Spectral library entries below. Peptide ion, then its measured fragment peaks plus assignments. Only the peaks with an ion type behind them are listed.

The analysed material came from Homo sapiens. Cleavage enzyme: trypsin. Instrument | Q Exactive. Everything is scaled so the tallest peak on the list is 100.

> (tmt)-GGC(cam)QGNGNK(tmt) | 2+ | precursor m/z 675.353
1063.523[3](y8) 974.436[11](b8) 957.404[2](b8-NH3) 860.383[4](b7) 846.466[2](y6)
829.435[5](y6-NH3) 803.365[11](b6) 775.371[5](a6) 718.406[16](y5) 689.324[6](b5)
666.348[5](precursor-H2O++) 661.383[7](y4) 632.303[9](b4) 604.310[10](a4) 547.340[16](y3)
504.245[14](b3) 490.319[6](y2) 476.249[12](a3) 473.293[2](y2-NH3) 376.275[19](y1)
344.212[10](b2) 316.219[4](a2) 287.191[13](b1) 259.197[3](a1) 230.170[100](cleaved tag)
ID confidence: 99%